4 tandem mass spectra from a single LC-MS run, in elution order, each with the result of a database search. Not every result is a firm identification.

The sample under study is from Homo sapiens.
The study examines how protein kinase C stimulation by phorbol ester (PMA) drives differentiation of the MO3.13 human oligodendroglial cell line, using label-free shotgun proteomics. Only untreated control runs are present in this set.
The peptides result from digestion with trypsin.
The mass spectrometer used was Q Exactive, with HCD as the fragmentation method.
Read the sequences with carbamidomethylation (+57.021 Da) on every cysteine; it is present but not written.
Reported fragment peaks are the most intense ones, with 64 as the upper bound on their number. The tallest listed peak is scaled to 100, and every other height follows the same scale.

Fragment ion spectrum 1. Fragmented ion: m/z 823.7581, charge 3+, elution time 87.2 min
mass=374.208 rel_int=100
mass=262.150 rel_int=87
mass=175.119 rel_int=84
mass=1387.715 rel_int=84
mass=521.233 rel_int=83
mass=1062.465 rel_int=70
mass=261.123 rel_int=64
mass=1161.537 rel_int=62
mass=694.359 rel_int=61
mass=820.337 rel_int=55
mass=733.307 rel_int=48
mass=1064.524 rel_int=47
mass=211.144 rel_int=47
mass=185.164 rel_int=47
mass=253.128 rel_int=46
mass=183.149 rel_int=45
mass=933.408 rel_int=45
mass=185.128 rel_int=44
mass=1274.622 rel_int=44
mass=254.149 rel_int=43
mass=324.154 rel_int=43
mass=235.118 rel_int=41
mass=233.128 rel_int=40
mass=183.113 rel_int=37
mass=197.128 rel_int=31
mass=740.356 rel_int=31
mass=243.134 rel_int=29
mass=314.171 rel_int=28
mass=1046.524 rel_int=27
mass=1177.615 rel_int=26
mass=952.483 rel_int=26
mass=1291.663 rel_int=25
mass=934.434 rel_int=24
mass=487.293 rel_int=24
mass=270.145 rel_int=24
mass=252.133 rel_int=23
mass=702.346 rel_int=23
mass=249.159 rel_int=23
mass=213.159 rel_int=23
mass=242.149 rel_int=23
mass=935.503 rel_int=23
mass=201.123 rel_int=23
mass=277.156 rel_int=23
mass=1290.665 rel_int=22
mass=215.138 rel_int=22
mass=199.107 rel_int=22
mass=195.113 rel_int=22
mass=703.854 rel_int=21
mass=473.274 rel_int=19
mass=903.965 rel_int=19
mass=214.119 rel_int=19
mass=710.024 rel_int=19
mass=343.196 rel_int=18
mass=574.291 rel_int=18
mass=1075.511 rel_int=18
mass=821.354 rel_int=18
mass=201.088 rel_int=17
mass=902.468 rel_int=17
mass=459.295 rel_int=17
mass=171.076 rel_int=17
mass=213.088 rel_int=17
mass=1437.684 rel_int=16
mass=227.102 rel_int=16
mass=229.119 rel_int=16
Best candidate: LSAAPPEPATFPPFSGVRPQGMSK
Estimated probability: 90%
Modified residues: none | Formula: C112H173N29O32S | Calculated mass: 2468.2522 Da | Bonds covered: 6 of 23 | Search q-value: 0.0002 | Species: Homo sapiens | Neutral mass: 2468.252 Da
Peak assignments:
mass=374.208 rel_int=100 label=?
mass=262.150 rel_int=87 label=?
mass=175.119 rel_int=84 label=?
mass=1387.715 rel_int=84 label=y13
mass=521.233 rel_int=83 label=?
mass=1062.465 rel_int=70 label=?
mass=261.123 rel_int=64 label=?
mass=1161.537 rel_int=62 label=?
mass=694.359 rel_int=61 label=y13^2+
mass=820.337 rel_int=55 label=?
mass=733.307 rel_int=48 label=?
mass=1064.524 rel_int=47 label=b11-H2O
mass=211.144 rel_int=47 label=?
mass=185.164 rel_int=47 label=?
mass=253.128 rel_int=46 label=?
mass=183.149 rel_int=45 label=?
mass=933.408 rel_int=45 label=?
mass=185.128 rel_int=44 label=?
mass=1274.622 rel_int=44 label=?
mass=254.149 rel_int=43 label=b3-H2O
mass=324.154 rel_int=43 label=?
mass=235.118 rel_int=41 label=?
mass=233.128 rel_int=40 label=?
mass=183.113 rel_int=37 label=b2-H2O
mass=197.128 rel_int=31 label=?
mass=740.356 rel_int=31 label=?
mass=243.134 rel_int=29 label=?
mass=314.171 rel_int=28 label=?
mass=1046.524 rel_int=27 label=y10
mass=1177.615 rel_int=26 label=?
mass=952.483 rel_int=26 label=?
mass=1291.663 rel_int=25 label=y12 iso1
mass=934.434 rel_int=24 label=?
mass=487.293 rel_int=24 label=?
mass=270.145 rel_int=24 label=?
mass=252.133 rel_int=23 label=?
mass=702.346 rel_int=23 label=?
mass=249.159 rel_int=23 label=?
mass=213.159 rel_int=23 label=?
mass=242.149 rel_int=23 label=?
mass=935.503 rel_int=23 label=?
mass=201.123 rel_int=23 label=b2
mass=277.156 rel_int=23 label=?
mass=1290.665 rel_int=22 label=y12
mass=215.138 rel_int=22 label=?
mass=199.107 rel_int=22 label=?
mass=195.113 rel_int=22 label=?
mass=703.854 rel_int=21 label=?
mass=473.274 rel_int=19 label=?
mass=903.965 rel_int=19 label=?
mass=214.119 rel_int=19 label=?
mass=710.024 rel_int=19 label=?
mass=343.196 rel_int=18 label=b4
mass=574.291 rel_int=18 label=?
mass=1075.511 rel_int=18 label=?
mass=821.354 rel_int=18 label=?
mass=201.088 rel_int=17 label=?
mass=902.468 rel_int=17 label=y17^2+
mass=459.295 rel_int=17 label=?
mass=171.076 rel_int=17 label=?
mass=213.088 rel_int=17 label=?
mass=1437.684 rel_int=16 label=?
mass=227.102 rel_int=16 label=?
mass=229.119 rel_int=16 label=?

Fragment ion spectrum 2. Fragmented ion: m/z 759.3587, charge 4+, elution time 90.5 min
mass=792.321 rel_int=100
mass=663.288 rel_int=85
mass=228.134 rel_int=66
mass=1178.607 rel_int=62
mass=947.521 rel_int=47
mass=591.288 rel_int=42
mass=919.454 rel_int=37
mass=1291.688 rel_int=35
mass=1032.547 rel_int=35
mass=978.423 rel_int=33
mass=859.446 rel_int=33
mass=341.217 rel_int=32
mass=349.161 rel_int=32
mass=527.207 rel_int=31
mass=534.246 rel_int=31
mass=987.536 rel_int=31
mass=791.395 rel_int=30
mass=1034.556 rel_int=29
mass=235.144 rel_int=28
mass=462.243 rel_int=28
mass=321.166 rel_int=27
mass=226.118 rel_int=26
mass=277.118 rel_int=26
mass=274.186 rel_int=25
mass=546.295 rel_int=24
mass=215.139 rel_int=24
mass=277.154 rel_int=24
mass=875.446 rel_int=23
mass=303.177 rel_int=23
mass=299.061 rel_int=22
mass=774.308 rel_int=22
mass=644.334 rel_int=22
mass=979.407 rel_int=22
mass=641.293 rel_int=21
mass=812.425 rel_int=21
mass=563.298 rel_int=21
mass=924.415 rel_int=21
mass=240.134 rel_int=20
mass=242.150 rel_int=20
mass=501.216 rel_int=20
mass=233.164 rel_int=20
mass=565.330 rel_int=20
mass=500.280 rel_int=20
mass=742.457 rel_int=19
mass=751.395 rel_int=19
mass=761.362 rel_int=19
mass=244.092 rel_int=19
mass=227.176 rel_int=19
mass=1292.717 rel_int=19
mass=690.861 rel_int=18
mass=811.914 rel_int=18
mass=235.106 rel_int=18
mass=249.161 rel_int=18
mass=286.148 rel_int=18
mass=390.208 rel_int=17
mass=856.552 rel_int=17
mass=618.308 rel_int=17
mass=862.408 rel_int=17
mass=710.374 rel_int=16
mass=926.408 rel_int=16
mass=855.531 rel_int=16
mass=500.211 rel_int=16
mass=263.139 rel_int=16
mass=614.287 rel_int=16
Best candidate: KGSVGAGSFQLPGGHLEFGETWEECAQR
Estimated probability: 90%
Modified residues: only the fixed ones | Formula: C132H196N38O43S | Calculated mass: 3033.4039 Da | Bonds covered: 12 of 27 | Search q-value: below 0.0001 | Species: Homo sapiens | Neutral mass: 3033.406 Da
Peak assignments:
mass=792.321 rel_int=100 label=y6
mass=663.288 rel_int=85 label=y5
mass=228.134 rel_int=66 label=internal VGA
mass=1178.607 rel_int=62 label=?
mass=947.521 rel_int=47 label=?
mass=591.288 rel_int=42 label=internal PGGHLE
mass=919.454 rel_int=37 label=b10
mass=1291.688 rel_int=35 label=?
mass=1032.547 rel_int=35 label=b11
mass=978.423 rel_int=33 label=y7
mass=859.446 rel_int=33 label=?
mass=341.217 rel_int=32 label=?
mass=349.161 rel_int=32 label=internal PGGH
mass=527.207 rel_int=31 label=?
mass=534.246 rel_int=31 label=y4
mass=987.536 rel_int=31 label=?
mass=791.395 rel_int=30 label=b9
mass=1034.556 rel_int=29 label=?
mass=235.144 rel_int=28 label=?
mass=462.243 rel_int=28 label=internal PGGHL
mass=321.166 rel_int=27 label=?
mass=226.118 rel_int=26 label=?
mass=277.118 rel_int=26 label=?
mass=274.186 rel_int=25 label=?
mass=546.295 rel_int=24 label=?
mass=215.139 rel_int=24 label=?
mass=277.154 rel_int=24 label=?
mass=875.446 rel_int=23 label=?
mass=303.177 rel_int=23 label=y2
mass=299.061 rel_int=22 label=?
mass=774.308 rel_int=22 label=y6-H2O
mass=644.334 rel_int=22 label=b8
mass=979.407 rel_int=22 label=?
mass=641.293 rel_int=21 label=?
mass=812.425 rel_int=21 label=?
mass=563.298 rel_int=21 label=?
mass=924.415 rel_int=21 label=?
mass=240.134 rel_int=20 label=?
mass=242.150 rel_int=20 label=?
mass=501.216 rel_int=20 label=?
mass=233.164 rel_int=20 label=?
mass=565.330 rel_int=20 label=?
mass=500.280 rel_int=20 label=b6
mass=742.457 rel_int=19 label=?
mass=751.395 rel_int=19 label=?
mass=761.362 rel_int=19 label=?
mass=244.092 rel_int=19 label=?
mass=227.176 rel_int=19 label=?
mass=1292.717 rel_int=19 label=?
mass=690.861 rel_int=18 label=b15^2+
mass=811.914 rel_int=18 label=b17^2+
mass=235.106 rel_int=18 label=?
mass=249.161 rel_int=18 label=?
mass=286.148 rel_int=18 label=y2-NH3
mass=390.208 rel_int=17 label=?
mass=856.552 rel_int=17 label=?
mass=618.308 rel_int=17 label=?
mass=862.408 rel_int=17 label=?
mass=710.374 rel_int=16 label=?
mass=926.408 rel_int=16 label=?
mass=855.531 rel_int=16 label=?
mass=500.211 rel_int=16 label=?
mass=263.139 rel_int=16 label=?
mass=614.287 rel_int=16 label=?

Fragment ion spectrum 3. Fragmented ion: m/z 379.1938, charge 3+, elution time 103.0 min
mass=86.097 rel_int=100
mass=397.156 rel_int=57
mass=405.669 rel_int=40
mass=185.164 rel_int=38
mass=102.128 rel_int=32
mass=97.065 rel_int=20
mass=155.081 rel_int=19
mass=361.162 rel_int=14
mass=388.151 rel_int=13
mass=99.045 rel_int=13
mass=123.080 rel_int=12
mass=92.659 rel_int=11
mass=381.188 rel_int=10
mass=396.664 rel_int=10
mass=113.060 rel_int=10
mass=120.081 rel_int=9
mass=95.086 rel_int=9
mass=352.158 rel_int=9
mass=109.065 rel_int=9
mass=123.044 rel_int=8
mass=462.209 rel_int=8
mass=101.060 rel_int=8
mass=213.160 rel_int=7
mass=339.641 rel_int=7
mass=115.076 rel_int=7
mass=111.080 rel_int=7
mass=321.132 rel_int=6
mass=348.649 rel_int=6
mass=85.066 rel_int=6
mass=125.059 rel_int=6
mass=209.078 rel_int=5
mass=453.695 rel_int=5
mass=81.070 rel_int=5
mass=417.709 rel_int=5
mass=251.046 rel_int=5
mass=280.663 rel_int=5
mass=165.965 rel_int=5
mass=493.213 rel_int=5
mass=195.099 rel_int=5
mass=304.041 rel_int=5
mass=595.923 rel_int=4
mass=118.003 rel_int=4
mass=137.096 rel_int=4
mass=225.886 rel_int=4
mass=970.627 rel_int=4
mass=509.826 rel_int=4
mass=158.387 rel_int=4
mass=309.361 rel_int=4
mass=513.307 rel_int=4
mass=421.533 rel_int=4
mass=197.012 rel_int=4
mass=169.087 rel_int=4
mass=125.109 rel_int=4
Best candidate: IVLSCDDSVK
Estimated probability: 60%
Could also be: other (40%)
Neutral mass: 1134.560 Da
Peak assignments:
mass=86.097 rel_int=100 label=imm(L/I)
mass=397.156 rel_int=57 label=y7-NH3^2+
mass=405.669 rel_int=40 label=y7^2+
mass=185.164 rel_int=38 label=a2
mass=102.128 rel_int=32 label=?
mass=97.065 rel_int=20 label=?
mass=155.081 rel_int=19 label=?
mass=361.162 rel_int=14 label=?
mass=388.151 rel_int=13 label=?
mass=99.045 rel_int=13 label=?
mass=123.080 rel_int=12 label=?
mass=92.659 rel_int=11 label=?
mass=381.188 rel_int=10 label=?
mass=396.664 rel_int=10 label=y7-H2O^2+
mass=113.060 rel_int=10 label=?
mass=120.081 rel_int=9 label=?
mass=95.086 rel_int=9 label=?
mass=352.158 rel_int=9 label=?
mass=109.065 rel_int=9 label=?
mass=123.044 rel_int=8 label=?
mass=462.209 rel_int=8 label=y8^2+
mass=101.060 rel_int=8 label=?
mass=213.160 rel_int=7 label=b2
mass=339.641 rel_int=7 label=?
mass=115.076 rel_int=7 label=?
mass=111.080 rel_int=7 label=?
mass=321.132 rel_int=6 label=?
mass=348.649 rel_int=6 label=?
mass=85.066 rel_int=6 label=?
mass=125.059 rel_int=6 label=?
mass=209.078 rel_int=5 label=?
mass=453.695 rel_int=5 label=y8-NH3^2+
mass=81.070 rel_int=5 label=?
mass=417.709 rel_int=5 label=?
mass=251.046 rel_int=5 label=?
mass=280.663 rel_int=5 label=?
mass=165.965 rel_int=5 label=?
mass=493.213 rel_int=5 label=?
mass=195.099 rel_int=5 label=?
mass=304.041 rel_int=5 label=?
mass=595.923 rel_int=4 label=?
mass=118.003 rel_int=4 label=?
mass=137.096 rel_int=4 label=?
mass=225.886 rel_int=4 label=?
mass=970.627 rel_int=4 label=?
mass=509.826 rel_int=4 label=?
mass=158.387 rel_int=4 label=?
mass=309.361 rel_int=4 label=?
mass=513.307 rel_int=4 label=?
mass=421.533 rel_int=4 label=?
mass=197.012 rel_int=4 label=?
mass=169.087 rel_int=4 label=?
mass=125.109 rel_int=4 label=?

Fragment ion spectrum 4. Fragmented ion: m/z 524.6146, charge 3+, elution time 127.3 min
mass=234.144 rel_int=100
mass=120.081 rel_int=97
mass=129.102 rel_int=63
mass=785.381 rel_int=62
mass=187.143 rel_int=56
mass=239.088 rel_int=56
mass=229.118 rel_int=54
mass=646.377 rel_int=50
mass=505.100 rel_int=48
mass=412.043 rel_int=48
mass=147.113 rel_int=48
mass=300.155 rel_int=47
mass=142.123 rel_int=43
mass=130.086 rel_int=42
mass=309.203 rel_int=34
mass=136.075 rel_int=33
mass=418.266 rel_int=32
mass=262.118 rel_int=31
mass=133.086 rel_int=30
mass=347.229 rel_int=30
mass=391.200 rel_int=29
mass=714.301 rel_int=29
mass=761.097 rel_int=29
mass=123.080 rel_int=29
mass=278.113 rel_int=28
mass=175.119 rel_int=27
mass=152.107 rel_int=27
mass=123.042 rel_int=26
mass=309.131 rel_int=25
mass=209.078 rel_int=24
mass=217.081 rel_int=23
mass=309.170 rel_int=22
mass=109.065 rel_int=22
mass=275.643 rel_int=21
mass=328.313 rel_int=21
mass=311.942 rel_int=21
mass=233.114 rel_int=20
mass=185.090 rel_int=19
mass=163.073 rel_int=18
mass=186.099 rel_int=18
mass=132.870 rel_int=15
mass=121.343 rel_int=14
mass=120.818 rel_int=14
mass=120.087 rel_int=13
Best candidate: IDDLHDFRRGLSK
Estimated probability: 90%
Modified residues: none | Formula: C68H110N22O21 | Calculated mass: 1570.8216 Da | Bonds covered: 4 of 12 | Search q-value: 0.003 | Species: Homo sapiens | Neutral mass: 1570.822 Da
Peak assignments:
mass=234.144 rel_int=100 label=y2
mass=120.081 rel_int=97 label=imm(F)
mass=129.102 rel_int=63 label=y1-H2O
mass=785.381 rel_int=62 label=?
mass=187.143 rel_int=56 label=?
mass=239.088 rel_int=56 label=?
mass=229.118 rel_int=54 label=b2
mass=646.377 rel_int=50 label=?
mass=505.100 rel_int=48 label=?
mass=412.043 rel_int=48 label=?
mass=147.113 rel_int=48 label=y1
mass=300.155 rel_int=47 label=?
mass=142.123 rel_int=43 label=?
mass=130.086 rel_int=42 label=y1-NH3
mass=309.203 rel_int=34 label=?
mass=136.075 rel_int=33 label=?
mass=418.266 rel_int=32 label=?
mass=262.118 rel_int=31 label=?
mass=133.086 rel_int=30 label=?
mass=347.229 rel_int=30 label=y3
mass=391.200 rel_int=29 label=?
mass=714.301 rel_int=29 label=?
mass=761.097 rel_int=29 label=?
mass=123.080 rel_int=29 label=?
mass=278.113 rel_int=28 label=?
mass=175.119 rel_int=27 label=?
mass=152.107 rel_int=27 label=?
mass=123.042 rel_int=26 label=?
mass=309.131 rel_int=25 label=?
mass=209.078 rel_int=24 label=?
mass=217.081 rel_int=23 label=?
mass=309.170 rel_int=22 label=?
mass=109.065 rel_int=22 label=?
mass=275.643 rel_int=21 label=?
mass=328.313 rel_int=21 label=?
mass=311.942 rel_int=21 label=?
mass=233.114 rel_int=20 label=?
mass=185.090 rel_int=19 label=?
mass=163.073 rel_int=18 label=?
mass=186.099 rel_int=18 label=?
mass=132.870 rel_int=15 label=?
mass=121.343 rel_int=14 label=?
mass=120.818 rel_int=14 label=?
mass=120.087 rel_int=13 label=?